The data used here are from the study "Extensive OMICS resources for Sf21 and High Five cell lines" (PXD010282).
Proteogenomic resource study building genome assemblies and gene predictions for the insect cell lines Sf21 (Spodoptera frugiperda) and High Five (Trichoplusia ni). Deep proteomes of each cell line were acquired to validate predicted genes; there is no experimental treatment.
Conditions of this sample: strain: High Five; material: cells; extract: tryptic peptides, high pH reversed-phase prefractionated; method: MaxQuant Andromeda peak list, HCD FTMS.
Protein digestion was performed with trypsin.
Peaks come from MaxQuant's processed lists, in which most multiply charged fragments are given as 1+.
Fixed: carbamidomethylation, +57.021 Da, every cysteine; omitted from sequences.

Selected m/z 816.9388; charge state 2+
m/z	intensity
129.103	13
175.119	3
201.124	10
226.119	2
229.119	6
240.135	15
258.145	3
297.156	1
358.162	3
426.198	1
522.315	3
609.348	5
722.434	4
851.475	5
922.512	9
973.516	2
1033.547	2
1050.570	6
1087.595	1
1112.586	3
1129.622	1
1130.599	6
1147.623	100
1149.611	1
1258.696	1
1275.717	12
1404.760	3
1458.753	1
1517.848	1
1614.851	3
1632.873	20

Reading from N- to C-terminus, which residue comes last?
Residue: arginine (R).

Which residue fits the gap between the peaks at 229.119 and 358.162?
The separation is 129.043, consistent with glutamate (E) at residue mass 129.043.

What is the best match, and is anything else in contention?
DIEKPQAEISPIHR, high

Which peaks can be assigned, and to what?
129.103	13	n/a
175.119	3	y1
201.124	10	a2
226.119	2	internal PQ
229.119	6	b2
240.135	15	internal EK-18
258.145	3	internal EK
297.156	1	internal PQA
358.162	3	b3
426.198	1	internal PQAE
522.315	3	y4
609.348	5	y5
722.434	4	y6
851.475	5	y7
922.512	9	y8
973.516	2	n/a
1033.547	2	y9-17
1050.570	6	y9
1087.595	1	n/a
1112.586	3	n/a
1129.622	1	y10-18
1130.599	6	y10-17
1147.623	100	y10
1149.611	1	n/a
1258.696	1	y11-17
1275.717	12	y11
1404.760	3	y12
1458.753	1	b13
1517.848	1	y13
1614.851	3	n/a
1632.873	20	p

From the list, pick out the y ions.
y1, y4, y5, y6, y7, y8, y9, y10, y11, y12 and y13.

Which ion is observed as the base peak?
m/z 1147.623 = y10; the last 10 residues (PQAEISPIHR), charge 1+.

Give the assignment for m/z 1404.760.
That's y12 at m/z 1404.760, in other words the last 12 residues (EKPQAEISPIHR), charge 1+.

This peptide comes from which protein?
Small ribosomal subunit protein uS10 (SFRICE_016791, A0A2H1WSU2, Spodoptera frugiperda), residues 163 to 176 (not unique: other genes encoding it, 2).